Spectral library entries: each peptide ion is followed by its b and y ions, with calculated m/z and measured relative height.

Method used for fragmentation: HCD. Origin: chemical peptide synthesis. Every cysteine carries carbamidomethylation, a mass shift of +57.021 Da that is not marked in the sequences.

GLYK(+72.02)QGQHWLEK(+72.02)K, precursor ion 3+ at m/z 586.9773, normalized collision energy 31
<p m="147.11" h="29"/> (y(1))
<p m="171.11" h="46"/> (b(2))
<p m="295.18" h="1"/> (y(4)++)
<p m="334.18" h="9"/> (b(3))
<p m="347.23" h="73"/> (y(2))
<p m="456.75" h="36"/> (y(6)++)
<p m="476.27" h="25"/> (y(3))
<p m="520.78" h="2"/> (y(7)++)
<p m="534.29" h="5"/> (b(4))
<p m="549.29" h="28"/> (y(8)++)
<p m="589.36" h="32"/> (y(4))
<p m="613.32" h="23"/> (y(9)++)
<p m="713.38" h="100"/> (y(10)++)
<p m="719.37" h="4"/> (b(6))
<p m="775.43" h="29"/> (y(5))
<p m="794.91" h="81"/> (y(11)++)
<p m="851.45" h="1"/> (y(12)++)
<p m="912.49" h="20"/> (y(6))
<p m="1040.55" h="2"/> (y(7))
<p m="1097.57" h="23"/> (y(8))
<p m="1225.63" h="13"/> (y(9))

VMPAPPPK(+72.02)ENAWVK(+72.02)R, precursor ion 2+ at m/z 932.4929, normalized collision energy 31
<p m="175.12" h="5"/> (y(1))
<p m="231.12" h="9"/> (b(2))
<p m="328.17" h="5"/> (b(3))
<p m="375.24" h="3"/> (y(2))
<p m="399.21" h="3"/> (b(4))
<p m="474.30" h="1"/> (y(3))
<p m="487.76" h="1"/> (y(7)++)
<p m="496.26" h="2"/> (b(5))
<p m="587.81" h="2"/> (y(8)++)
<p m="636.34" h="8"/> (y(9)++)
<p m="660.38" h="2"/> (y(4))
<p m="684.87" h="43"/> (y(10)++)
<p m="690.36" h="1"/> (b(7))
<p m="731.42" h="1"/> (y(5))
<p m="733.39" h="100"/> (y(11)++)
<p m="768.91" h="2"/> (y(12)++)
<p m="817.44" h="2"/> (y(13)++)
<p m="845.46" h="2"/> (y(6))
<p m="882.96" h="1"/> (y(14)++)
<p m="974.51" h="1"/> (y(7))
<p m="1133.57" h="1"/> (b(10))
<p m="1174.62" h="1"/> (y(8))
<p m="1271.67" h="7"/> (y(9))
<p m="1368.73" h="11"/> (y(10))
<p m="1390.68" h="1"/> (b(12))
<p m="1465.78" h="14"/> (y(11))
<p m="1536.82" h="1"/> (y(12))
<p m="1633.87" h="1"/> (y(13))

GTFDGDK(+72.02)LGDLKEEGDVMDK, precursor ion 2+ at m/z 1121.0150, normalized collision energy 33
<p m="147.11" h="45"/> (y(1))
<p m="262.14" h="100"/> (y(2))
<p m="421.17" h="26"/> (b(4))
<p m="492.25" h="39"/> (y(4))
<p m="664.30" h="9"/> (y(6))
<p m="793.34" h="27"/> (b(7))
<p m="793.34" h="27"/> (y(7))
<p m="922.38" h="8"/> (y(8))

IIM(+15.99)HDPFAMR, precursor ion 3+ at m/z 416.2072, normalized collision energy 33
<p m="175.12" h="52"/> (y(1))
<p m="227.18" h="4"/> (b(2))
<p m="306.16" h="6"/> (y(2))
<p m="311.16" h="3"/> (y(5)++)
<p m="313.65" h="2"/> (b(5)++)
<p m="374.21" h="2"/> (b(3))
<p m="377.20" h="26"/> (y(3))
<p m="437.21" h="11"/> (y(7)++)
<p m="510.72" h="4"/> (y(8)++)
<p m="524.26" h="18"/> (y(4))
<p m="567.27" h="2"/> (y(9)++)
<p m="621.32" h="100"/> (y(5))
<p m="626.30" h="5"/> (b(5))
<p m="736.34" h="18"/> (y(6))
<p m="873.40" h="11"/> (y(7))

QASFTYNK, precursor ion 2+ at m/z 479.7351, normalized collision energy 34
<p m="147.11" h="100"/> (y(1))
<p m="200.10" h="35"/> (b(2))
<p m="261.16" h="13"/> (y(2))
<p m="287.14" h="18"/> (b(3))
<p m="424.22" h="6"/> (y(3))
<p m="672.34" h="16"/> (y(5))
<p m="812.36" h="13"/> (b(7))

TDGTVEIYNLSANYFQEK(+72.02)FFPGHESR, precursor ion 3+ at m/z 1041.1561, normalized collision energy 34
<p m="175.12" h="63"/> (y(1))
<p m="217.08" h="24"/> (b(2))
<p m="262.15" h="15"/> (y(2))
<p m="274.10" h="20"/> (b(3))
<p m="375.15" h="11"/> (b(4))
<p m="391.19" h="9"/> (y(3))
<p m="415.20" h="17"/> (y(7)++)
<p m="528.25" h="9"/> (y(4))
<p m="682.33" h="100"/> (y(6))
<p m="829.40" h="25"/> (y(7))
<p m="872.41" h="14"/> (y(13)++)
<p m="929.43" h="11"/> (y(14)++)
<p m="976.46" h="25"/> (y(8))
<p m="1176.58" h="23"/> (y(9))
<p m="1580.75" h="22"/> (y(12))

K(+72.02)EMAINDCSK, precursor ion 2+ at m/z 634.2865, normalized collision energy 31
<p m="147.11" h="36"/> (y(1))
<p m="234.14" h="14"/> (y(2))
<p m="330.17" h="100"/> (b(2))
<p m="368.67" h="4"/> (y(6)++)
<p m="461.21" h="56"/> (b(3))
<p m="517.72" h="4"/> (b(8)++)
<p m="532.24" h="18"/> (b(4))
<p m="534.23" h="2"/> (y(9)++)
<p m="645.33" h="6"/> (b(5))
<p m="736.33" h="6"/> (y(6))
<p m="1034.43" h="1"/> (b(8))
<p m="1067.45" h="2"/> (y(9))

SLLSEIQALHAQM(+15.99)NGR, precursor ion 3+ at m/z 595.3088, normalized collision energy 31
<p m="175.12" h="56"/> (y(1))
<p m="201.12" h="100"/> (b(2))
<p m="232.14" h="5"/> (y(2))
<p m="314.21" h="37"/> (b(3))
<p m="415.19" h="6"/> (y(7)++)
<p m="471.73" h="11"/> (y(8)++)
<p m="493.22" h="1"/> (y(4))
<p m="507.25" h="27"/> (y(9)++)
<p m="530.28" h="24"/> (b(5))
<p m="546.81" h="2"/> (b(10)++)
<p m="571.28" h="5"/> (y(10)++)
<p m="621.28" h="12"/> (y(5))
<p m="627.82" h="23"/> (y(11)++)
<p m="692.34" h="38"/> (y(12)++)
<p m="735.86" h="48"/> (y(13)++)
<p m="771.42" h="12"/> (b(7))
<p m="792.40" h="33"/> (y(14)++)
<p m="829.37" h="33"/> (y(7))
<p m="942.46" h="6"/> (y(8))
<p m="1013.49" h="8"/> (y(9))
<p m="1141.55" h="10"/> (y(10))
<p m="1383.68" h="3"/> (y(12))

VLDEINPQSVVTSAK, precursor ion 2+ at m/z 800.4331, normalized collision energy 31
<p m="147.11" h="100"/> (y(1))
<p m="213.16" h="38"/> (b(2))
<p m="218.15" h="16"/> (y(2))
<p m="305.18" h="14"/> (y(3))
<p m="328.19" h="11"/> (b(3))
<p m="406.23" h="29"/> (y(4))
<p m="410.23" h="9"/> (y(8)++)
<p m="457.23" h="35"/> (b(4))
<p m="458.76" h="6"/> (y(9)++)
<p m="604.37" h="2"/> (y(6))
<p m="684.36" h="10"/> (b(6))
<p m="691.40" h="14"/> (y(7))
<p m="694.36" h="5"/> (y(13)++)
<p m="819.46" h="12"/> (y(8))
<p m="916.51" h="72"/> (y(9))
<p m="1030.55" h="66"/> (y(10))
<p m="1095.57" h="10"/> (b(10))
<p m="1143.64" h="22"/> (y(11))
<p m="1387.71" h="3"/> (y(13))

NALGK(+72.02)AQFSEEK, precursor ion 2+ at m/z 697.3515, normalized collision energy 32
<p m="147.11" h="22"/> (y(1))
<p m="186.09" h="100"/> (b(2))
<p m="276.16" h="23"/> (y(2))
<p m="299.17" h="69"/> (b(3))
<p m="356.19" h="6"/> (b(4))
<p m="405.20" h="6"/> (y(3))
<p m="492.23" h="34"/> (y(4))
<p m="495.26" h="2"/> (b(9)++)
<p m="519.76" h="5"/> (y(8)++)
<p m="548.27" h="5"/> (y(9)++)
<p m="556.31" h="4"/> (b(5))
<p m="604.81" h="6"/> (y(10)++)
<p m="624.30" h="1"/> (b(11)++)
<p m="639.30" h="26"/> (y(5))
<p m="755.40" h="1"/> (b(7))
<p m="767.36" h="15"/> (y(6))
<p m="838.39" h="63"/> (y(7))
<p m="902.47" h="2"/> (b(8))
<p m="1038.51" h="15"/> (y(8))
<p m="1095.53" h="89"/> (y(9))
<p m="1118.55" h="2"/> (b(10))
<p m="1208.62" h="24"/> (y(10))

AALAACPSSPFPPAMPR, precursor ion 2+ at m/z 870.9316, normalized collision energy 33
<p m="175.12" h="100"/> (y(1))
<p m="256.17" h="6"/> (b(3))
<p m="327.20" h="5"/> (b(4))
<p m="398.24" h="3"/> (b(5))
<p m="558.27" h="7"/> (b(6))
<p m="571.30" h="13"/> (y(5))
<p m="668.35" h="4"/> (y(6))
<p m="742.36" h="3"/> (b(8))
<p m="743.35" h="4"/> (y(14)++)
<p m="815.42" h="4"/> (y(7))
<p m="912.48" h="5"/> (y(8))
<p m="1170.56" h="19"/> (b(12))
<p m="1183.59" h="18"/> (y(11))
<p m="1343.62" h="4"/> (y(12))

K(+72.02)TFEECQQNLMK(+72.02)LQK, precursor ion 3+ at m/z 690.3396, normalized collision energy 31
<p m="138.09" h="5"/> (y(2)++)
<p m="147.11" h="100"/> (y(1))
<p m="275.17" h="12"/> (y(2))
<p m="302.17" h="69"/> (b(2))
<p m="354.17" h="33"/> (b(5)++)
<p m="388.26" h="28"/> (y(3))
<p m="449.24" h="34"/> (b(3))
<p m="473.77" h="3"/> (y(7)++)
<p m="578.28" h="48"/> (b(4))
<p m="588.37" h="24"/> (y(4))
<p m="619.26" h="1"/> (b(9)++)
<p m="681.85" h="18"/> (y(10)++)
<p m="707.32" h="34"/> (b(5))
<p m="719.41" h="87"/> (y(5))
<p m="746.37" h="3"/> (y(11)++)
<p m="832.50" h="23"/> (y(6))
<p m="946.54" h="22"/> (y(7))
<p m="961.95" h="10"/> (b(14)++)
<p m="995.41" h="2"/> (b(7))
<p m="1074.60" h="22"/> (y(8))
<p m="1362.69" h="3"/> (y(10))
<p m="1491.73" h="7"/> (y(11))